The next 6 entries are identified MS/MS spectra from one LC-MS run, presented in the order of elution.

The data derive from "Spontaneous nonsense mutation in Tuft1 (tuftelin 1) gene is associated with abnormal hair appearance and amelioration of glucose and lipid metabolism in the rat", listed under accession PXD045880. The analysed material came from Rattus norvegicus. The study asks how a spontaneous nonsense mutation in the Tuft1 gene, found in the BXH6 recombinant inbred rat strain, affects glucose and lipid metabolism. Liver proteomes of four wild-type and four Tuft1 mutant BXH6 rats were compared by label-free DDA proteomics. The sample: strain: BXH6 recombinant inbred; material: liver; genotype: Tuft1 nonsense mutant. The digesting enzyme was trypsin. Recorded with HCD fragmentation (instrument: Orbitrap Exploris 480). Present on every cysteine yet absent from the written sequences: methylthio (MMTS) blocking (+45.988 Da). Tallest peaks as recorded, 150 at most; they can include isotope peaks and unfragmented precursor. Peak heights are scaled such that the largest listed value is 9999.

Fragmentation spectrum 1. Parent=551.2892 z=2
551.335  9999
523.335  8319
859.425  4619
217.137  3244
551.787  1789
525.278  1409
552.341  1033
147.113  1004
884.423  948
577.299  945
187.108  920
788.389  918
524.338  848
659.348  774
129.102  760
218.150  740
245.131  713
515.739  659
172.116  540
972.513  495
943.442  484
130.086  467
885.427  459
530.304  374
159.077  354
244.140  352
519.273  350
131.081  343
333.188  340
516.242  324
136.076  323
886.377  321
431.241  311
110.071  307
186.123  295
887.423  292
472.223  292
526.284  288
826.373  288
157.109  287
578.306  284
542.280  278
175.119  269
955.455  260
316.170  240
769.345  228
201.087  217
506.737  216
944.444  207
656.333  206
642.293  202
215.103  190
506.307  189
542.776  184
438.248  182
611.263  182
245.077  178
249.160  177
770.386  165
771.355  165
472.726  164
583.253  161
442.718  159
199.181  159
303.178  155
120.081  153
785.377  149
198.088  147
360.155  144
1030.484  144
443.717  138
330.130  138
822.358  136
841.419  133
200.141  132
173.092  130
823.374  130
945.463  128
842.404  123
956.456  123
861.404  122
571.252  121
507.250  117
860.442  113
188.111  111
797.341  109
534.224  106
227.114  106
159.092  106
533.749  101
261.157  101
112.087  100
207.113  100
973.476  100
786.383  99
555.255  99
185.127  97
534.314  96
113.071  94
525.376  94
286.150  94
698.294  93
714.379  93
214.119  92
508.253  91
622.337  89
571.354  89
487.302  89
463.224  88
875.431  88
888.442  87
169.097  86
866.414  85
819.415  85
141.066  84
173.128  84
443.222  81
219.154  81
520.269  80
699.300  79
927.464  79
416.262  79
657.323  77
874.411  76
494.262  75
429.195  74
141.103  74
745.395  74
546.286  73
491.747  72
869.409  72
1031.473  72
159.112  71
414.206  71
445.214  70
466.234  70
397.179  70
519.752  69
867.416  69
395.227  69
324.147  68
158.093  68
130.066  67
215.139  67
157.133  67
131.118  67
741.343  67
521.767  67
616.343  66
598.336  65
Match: RPVGDPFDAK
Confidence: high
Not ruled out: none
Identified fragments: 112.087: imm(R-NH3), 120.081: imm(F), 129.102: y1-H2O, 130.086: y1-NH3, 147.113: y1, 200.141: y2-H2O, 218.150: y2, 219.154: y2 isotope, 442.718: b8++, 443.222: b8++ isotope, 463.224: y4-NH3, 525.278: b5, 526.284: b5 isotope, 542.280: prec-H2O++, 542.776: prec-H2O++ isotope, 577.299: y5, 578.306: y5 isotope, 622.337: b6, 866.414: b8-H2O, 867.416: b8-H2O isotope, 884.423: b8, 885.427: b8 isotope, 927.464: y9-H2O, 945.463: y9, 955.455: b9, 956.456: b9 isotope

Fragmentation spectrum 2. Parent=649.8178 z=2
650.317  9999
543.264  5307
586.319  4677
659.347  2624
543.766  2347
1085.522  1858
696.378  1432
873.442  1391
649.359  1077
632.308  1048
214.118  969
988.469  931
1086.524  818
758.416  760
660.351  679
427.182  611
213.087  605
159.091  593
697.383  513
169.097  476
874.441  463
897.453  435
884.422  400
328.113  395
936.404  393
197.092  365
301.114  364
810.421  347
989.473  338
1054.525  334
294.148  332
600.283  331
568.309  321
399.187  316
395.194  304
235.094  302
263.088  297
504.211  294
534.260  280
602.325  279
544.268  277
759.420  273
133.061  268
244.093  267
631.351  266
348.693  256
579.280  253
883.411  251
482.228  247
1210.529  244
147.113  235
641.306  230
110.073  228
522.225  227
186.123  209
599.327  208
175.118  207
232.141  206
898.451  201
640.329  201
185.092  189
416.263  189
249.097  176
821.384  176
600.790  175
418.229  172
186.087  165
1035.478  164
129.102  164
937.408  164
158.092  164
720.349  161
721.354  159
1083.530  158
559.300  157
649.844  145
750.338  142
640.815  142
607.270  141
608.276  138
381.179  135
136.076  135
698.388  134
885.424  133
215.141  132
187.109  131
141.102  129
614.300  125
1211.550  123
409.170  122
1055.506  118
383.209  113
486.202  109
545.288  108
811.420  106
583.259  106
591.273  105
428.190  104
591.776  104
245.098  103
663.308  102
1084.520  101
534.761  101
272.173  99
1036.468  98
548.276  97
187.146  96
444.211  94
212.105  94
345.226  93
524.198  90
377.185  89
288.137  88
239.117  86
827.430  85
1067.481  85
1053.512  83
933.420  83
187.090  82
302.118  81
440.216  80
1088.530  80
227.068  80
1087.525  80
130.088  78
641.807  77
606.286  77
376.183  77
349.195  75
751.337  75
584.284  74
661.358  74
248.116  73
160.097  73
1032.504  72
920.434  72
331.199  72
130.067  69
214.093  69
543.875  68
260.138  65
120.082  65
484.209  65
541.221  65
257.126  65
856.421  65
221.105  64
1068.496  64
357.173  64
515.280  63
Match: VNPDDVGGEALGR
Confidence: high
Not ruled out: none
Identified fragments: 158.092: y1-NH3, 175.118: y1, 185.092: int PD-CO, 186.123: a2, 197.092: b2-NH3, 213.087: int PD, 214.118: b2, 232.141: y2, 244.093: int GGE, 245.098: int GGE isotope, 294.148: b3-NH3, 328.113: int PDD, 345.226: y3, 409.170: b4-NH3, 416.263: y4, 427.182: int PDDV, 524.198: b5-NH3, 534.260: y11-H2O++, 534.761: y11-H2O++ isotope, 541.221: b5, 543.264: y11++, 543.766: y11++ isotope, 544.268: y11++ 2nd isotope, 600.283: y12++, 600.790: y12++ isotope, 602.325: y6, 640.815: prec-H2O++, 641.306: prec-NH3++, 641.807: prec-NH3++ isotope, 659.347: y7, 660.351: y7 isotope, 661.358: y7 2nd isotope, 758.416: y8, 759.420: y8 isotope, 856.421: y9-NH3, 873.442: y9, 874.441: y9 isotope, 936.404: b10-H2O, 937.408: b10-H2O isotope, 988.469: y10, 989.473: y10 isotope, 1085.522: y11, 1086.524: y11 isotope, 1087.525: y11 2nd isotope, 1088.530: y11 3rd isotope
Likely also present: ITWSNPPAQGAR (2+), giving 215.141: b2, 599.327: y6, 696.378: y7, 810.421: y8, 897.453: y9, 1083.530: y10

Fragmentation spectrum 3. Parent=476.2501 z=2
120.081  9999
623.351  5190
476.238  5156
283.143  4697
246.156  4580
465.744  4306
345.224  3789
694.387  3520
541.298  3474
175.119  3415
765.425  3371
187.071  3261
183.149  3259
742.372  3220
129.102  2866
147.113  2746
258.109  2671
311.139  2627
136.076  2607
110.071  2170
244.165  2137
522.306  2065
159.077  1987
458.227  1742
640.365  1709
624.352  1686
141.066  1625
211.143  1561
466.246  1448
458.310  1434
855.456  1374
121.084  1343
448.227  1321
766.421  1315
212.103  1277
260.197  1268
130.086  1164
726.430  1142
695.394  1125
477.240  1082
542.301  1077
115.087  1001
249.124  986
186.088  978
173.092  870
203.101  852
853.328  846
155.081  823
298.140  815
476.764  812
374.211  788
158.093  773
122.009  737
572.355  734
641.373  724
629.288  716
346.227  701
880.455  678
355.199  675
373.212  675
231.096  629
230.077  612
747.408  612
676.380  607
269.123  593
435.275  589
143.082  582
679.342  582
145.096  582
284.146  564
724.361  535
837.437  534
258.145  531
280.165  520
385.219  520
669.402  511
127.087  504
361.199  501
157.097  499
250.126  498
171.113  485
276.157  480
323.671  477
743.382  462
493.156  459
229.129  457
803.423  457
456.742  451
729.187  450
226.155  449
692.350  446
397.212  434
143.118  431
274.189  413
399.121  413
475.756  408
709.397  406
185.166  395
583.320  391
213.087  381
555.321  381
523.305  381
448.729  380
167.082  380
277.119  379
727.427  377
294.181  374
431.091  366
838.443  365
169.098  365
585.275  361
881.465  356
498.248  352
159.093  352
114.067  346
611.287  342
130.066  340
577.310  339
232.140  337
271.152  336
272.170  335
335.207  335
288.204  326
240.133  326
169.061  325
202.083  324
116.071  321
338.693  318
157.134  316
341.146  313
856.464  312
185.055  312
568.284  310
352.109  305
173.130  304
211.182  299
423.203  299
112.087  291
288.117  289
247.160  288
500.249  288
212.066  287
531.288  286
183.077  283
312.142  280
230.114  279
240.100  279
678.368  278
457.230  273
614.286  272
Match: ADAATSFLR
Confidence: very high
Not ruled out: none
Identified fragments: 112.087: imm(R-NH3), 120.081: imm(F), 121.084: imm(F) isotope, 158.093: y1-NH3, 159.077: a2, 169.061: b2-H2O, 175.119: y1, 187.071: b2, 230.114: a3, 240.100: b3-H2O, 258.109: b3, 288.204: y2, 311.139: b4-H2O, 312.142: b4-H2O isotope, 338.693: y6-H2O++, 374.211: y7-H2O++, 435.275: y3, 522.306: y4, 523.305: y4 isotope, 623.351: y5, 624.352: y5 isotope, 676.380: y6-H2O, 694.387: y6, 695.394: y6 isotope, 747.408: y7-H2O, 765.425: y7, 766.421: y7 isotope, 880.455: y8, 881.465: y8 isotope

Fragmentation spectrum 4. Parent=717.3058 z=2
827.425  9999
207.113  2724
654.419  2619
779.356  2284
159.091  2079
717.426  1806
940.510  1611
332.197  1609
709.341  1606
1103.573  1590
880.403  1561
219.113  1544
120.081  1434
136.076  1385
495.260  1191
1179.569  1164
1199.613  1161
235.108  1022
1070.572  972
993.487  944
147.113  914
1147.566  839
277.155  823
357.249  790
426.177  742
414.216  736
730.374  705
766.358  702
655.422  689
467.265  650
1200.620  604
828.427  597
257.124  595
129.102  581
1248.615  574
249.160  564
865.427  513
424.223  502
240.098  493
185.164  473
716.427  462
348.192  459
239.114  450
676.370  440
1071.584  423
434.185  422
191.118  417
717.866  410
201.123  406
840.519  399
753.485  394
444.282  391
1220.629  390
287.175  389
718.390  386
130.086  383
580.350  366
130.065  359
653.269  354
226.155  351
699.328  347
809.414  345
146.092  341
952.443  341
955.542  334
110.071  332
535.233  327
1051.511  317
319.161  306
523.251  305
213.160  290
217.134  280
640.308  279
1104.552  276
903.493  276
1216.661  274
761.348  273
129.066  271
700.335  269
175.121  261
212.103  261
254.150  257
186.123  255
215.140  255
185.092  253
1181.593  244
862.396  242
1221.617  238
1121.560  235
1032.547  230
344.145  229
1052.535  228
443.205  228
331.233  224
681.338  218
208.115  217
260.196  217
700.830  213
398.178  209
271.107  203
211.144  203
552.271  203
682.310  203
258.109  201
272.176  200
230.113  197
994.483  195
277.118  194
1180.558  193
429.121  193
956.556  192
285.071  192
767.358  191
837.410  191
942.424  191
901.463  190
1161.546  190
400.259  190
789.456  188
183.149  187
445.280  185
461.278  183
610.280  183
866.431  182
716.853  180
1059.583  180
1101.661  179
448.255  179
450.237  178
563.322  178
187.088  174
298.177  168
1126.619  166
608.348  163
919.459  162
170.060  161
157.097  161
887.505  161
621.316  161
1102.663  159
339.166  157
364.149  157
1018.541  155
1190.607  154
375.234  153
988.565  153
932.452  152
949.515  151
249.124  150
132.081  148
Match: YCQQVLCETVR
Confidence: high
Not ruled out: none
Identified fragments: 136.076: imm(Y), 175.121: y1, 285.071: a2, 375.234: y3, 552.271: y9-H2O++, 653.269: y5, 766.358: y6, 767.358: y6 isotope, 865.427: y7, 866.431: y7 isotope, 993.487: y8, 994.483: y8 isotope, 1121.560: y9
Likely also present: FAIYLPPQAESAK (2+), giving 147.113: y1, 219.113: b2, 332.197: b3, 495.260: b4, 608.348: b5, 730.374: y7, 827.425: y8, 940.510: y9, 1103.573: y10, 1216.661: y11

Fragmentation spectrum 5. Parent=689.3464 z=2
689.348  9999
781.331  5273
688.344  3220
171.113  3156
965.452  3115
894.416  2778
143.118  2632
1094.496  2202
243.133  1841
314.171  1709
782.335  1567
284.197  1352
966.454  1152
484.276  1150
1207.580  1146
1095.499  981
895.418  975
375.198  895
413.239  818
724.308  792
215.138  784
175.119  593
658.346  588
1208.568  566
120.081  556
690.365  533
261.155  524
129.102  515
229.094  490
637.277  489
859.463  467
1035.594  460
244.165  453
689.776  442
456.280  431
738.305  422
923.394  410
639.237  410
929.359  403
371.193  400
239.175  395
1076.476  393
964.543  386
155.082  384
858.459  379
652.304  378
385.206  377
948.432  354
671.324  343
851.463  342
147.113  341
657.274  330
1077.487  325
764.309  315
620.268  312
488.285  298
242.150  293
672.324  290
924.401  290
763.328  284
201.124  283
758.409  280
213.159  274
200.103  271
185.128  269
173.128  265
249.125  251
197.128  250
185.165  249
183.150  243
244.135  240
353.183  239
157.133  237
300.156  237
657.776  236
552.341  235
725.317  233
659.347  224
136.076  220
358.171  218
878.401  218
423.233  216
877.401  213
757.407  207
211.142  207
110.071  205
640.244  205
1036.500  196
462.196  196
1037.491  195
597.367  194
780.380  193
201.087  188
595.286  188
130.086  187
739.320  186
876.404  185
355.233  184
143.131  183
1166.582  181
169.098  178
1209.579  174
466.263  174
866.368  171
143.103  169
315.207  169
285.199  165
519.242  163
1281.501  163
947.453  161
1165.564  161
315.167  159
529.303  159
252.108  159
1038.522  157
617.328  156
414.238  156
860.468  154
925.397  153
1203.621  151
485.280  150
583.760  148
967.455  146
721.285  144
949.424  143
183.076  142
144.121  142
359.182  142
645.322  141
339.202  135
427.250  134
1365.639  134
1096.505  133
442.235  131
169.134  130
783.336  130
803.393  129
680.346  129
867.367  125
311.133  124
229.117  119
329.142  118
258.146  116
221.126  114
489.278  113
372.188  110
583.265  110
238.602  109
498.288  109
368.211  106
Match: AVLEALGSCLNNK
Confidence: very high
Not ruled out: none
Identified fragments: 129.102: y1-H2O, 130.086: y1-NH3, 143.118: a2, 144.121: a2 isotope, 147.113: y1, 157.133: int AL-CO, 171.113: b2, 183.076: int EA-H2O, 185.128: int AL, 185.165: int VL-CO, 201.087: int EA, 213.159: int VL, 215.138: int LE-CO, 229.094: int NN, 242.150: int ALG, 243.133: int LE, 244.135: int LE isotope, 258.146: int LGS, 261.155: y2, 284.197: b3, 285.199: b3 isotope, 314.171: int LEA, 358.171: y3-NH3, 371.193: int EALG, 375.198: y3, 413.239: b4, 456.280: a5, 466.263: b5-H2O, 484.276: b5, 485.280: b5 isotope, 488.285: y4, 595.286: y11-H2O++, 637.277: y5, 680.346: prec-H2O++, 689.348: prec++, 724.308: y6, 725.317: y6 isotope, 763.328: y7-H2O, 764.309: y7-NH3, 781.331: y7, 782.335: y7 isotope, 783.336: y7 2nd isotope, 876.404: y8-H2O, 894.416: y8, 895.418: y8 isotope, 948.432: y9-NH3, 965.452: y9, 966.454: y9 isotope, 967.455: y9 2nd isotope, 1076.476: y10-H2O, 1077.487: y10-H2O isotope, 1094.496: y10, 1095.499: y10 isotope, 1096.505: y10 2nd isotope, 1207.580: y11

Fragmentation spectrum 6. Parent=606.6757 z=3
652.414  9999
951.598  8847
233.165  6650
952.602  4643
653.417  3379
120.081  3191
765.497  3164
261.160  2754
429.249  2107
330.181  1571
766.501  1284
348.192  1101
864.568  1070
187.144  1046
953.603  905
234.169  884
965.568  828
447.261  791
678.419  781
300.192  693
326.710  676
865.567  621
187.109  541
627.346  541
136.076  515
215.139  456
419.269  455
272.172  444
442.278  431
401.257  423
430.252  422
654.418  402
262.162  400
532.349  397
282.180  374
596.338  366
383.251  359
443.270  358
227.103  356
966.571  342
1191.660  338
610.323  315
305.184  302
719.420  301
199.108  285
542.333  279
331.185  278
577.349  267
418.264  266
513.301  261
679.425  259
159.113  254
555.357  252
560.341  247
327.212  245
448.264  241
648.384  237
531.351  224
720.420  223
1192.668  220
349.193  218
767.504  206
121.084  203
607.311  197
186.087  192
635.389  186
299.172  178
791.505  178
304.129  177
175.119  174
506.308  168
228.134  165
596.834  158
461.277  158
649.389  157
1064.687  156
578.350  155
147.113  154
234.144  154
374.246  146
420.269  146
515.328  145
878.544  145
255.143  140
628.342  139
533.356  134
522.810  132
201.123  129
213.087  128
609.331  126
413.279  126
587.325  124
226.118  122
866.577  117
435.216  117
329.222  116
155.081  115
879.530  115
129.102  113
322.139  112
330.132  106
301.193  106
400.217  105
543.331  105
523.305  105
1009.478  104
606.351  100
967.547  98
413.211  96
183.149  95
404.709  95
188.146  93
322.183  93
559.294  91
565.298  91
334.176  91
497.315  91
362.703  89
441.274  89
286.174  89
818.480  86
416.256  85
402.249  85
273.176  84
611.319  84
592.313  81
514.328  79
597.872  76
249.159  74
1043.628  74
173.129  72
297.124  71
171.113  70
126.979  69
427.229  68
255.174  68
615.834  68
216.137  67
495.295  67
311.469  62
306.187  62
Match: TLANLNPESSLFIIASK
Confidence: very high
Not ruled out: none
Identified fragments: 120.081: imm(F), 121.084: imm(F) isotope, 129.102: y1-H2O, 147.113: y1, 187.144: a2, 188.146: a2 isotope, 201.123: y4-NH3++, 215.139: b2, 216.137: y2-H2O, 234.144: y2, 286.174: b3, 305.184: y3, 306.187: y3 isotope, 400.217: b4, 418.264: y4, 495.295: b5-H2O, 513.301: b5, 514.328: y5-NH3, 531.351: y5, 587.325: y11-H2O++, 596.338: y11++, 609.331: b6-H2O, 610.323: b6-NH3, 627.346: b6, 678.419: y6, 679.425: y6 isotope, 791.505: y7, 878.544: y8, 965.568: y9, 966.571: y9 isotope, 1009.478: b10-H2O, 1191.660: y11, 1192.668: y11 isotope
Likely also present: FISVLPLGLPR (2+), giving 175.119: y1, 261.160: b2, 272.172: y2, 348.192: b3, 442.278: y4, 447.261: b4, 560.341: b5, 652.414: y6, 765.497: y7, 864.568: y8, 951.598: y9, 1064.687: y10